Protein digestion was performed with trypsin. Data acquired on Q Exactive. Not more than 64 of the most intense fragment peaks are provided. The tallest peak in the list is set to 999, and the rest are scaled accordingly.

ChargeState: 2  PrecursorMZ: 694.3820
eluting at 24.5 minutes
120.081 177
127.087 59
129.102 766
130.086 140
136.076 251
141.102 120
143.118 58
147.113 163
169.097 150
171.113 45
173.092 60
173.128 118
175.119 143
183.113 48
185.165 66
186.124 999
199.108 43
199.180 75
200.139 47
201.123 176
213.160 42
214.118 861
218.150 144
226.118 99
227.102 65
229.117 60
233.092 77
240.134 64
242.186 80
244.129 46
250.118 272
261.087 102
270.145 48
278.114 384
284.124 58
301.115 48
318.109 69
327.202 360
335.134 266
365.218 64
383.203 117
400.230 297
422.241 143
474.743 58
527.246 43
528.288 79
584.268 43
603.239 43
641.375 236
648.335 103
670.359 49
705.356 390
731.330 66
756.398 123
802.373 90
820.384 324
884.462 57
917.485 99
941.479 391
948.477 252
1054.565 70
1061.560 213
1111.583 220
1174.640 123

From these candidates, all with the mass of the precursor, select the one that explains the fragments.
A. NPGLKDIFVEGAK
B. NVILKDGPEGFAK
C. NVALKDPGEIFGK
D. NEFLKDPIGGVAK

Option B, NVILKDGPEGFAK. In terms of matched b and y ions, the counts are 2 for A, 13 for B, 3 for C and 2 for D.

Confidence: very strong
Fragment assignments: 120.081 -> immonium F, 129.102 -> y(1)-H2O+, 130.086 -> y(1)-NH3+, 147.113 -> y(1)+, 185.165 -> int. VI-CO, 186.124 -> a(2)+, 199.108 -> int. PE-CO, 200.139 -> y(2)-H2O+, 201.123 -> y(2)-NH3+, 213.160 -> int. VI, 214.118 -> b(2)+, 218.150 -> y(2)+, 227.102 -> int. PE, 242.186 -> int. LK, 244.129 -> int. KD, 284.124 -> int. GPE, 327.202 -> b(3)+, 365.218 -> y(3)+, 422.241 -> y(4)+, 474.743 -> y(9)++, 648.335 -> y(6)+, 705.356 -> y(7)+, 802.373 -> y(8)-H2O+, 820.384 -> y(8)+, 948.477 -> y(9)+, 1061.560 -> y(10)+, 1174.640 -> y(11)+
Probable co-eluting peptide: NYGIGQDIQPQR, charge 2, m/z 694.85; its peaks: 175.119 -> y(1)+, 278.114 -> b(2)+, 335.134 -> b(3)+, 400.230 -> y(3)+, 528.288 -> y(4)+, 641.375 -> y(5)+, 756.398 -> y(6)+, 884.462 -> y(7)+, 941.479 -> y(8)+, 1054.565 -> y(9)+, 1111.583 -> y(10)+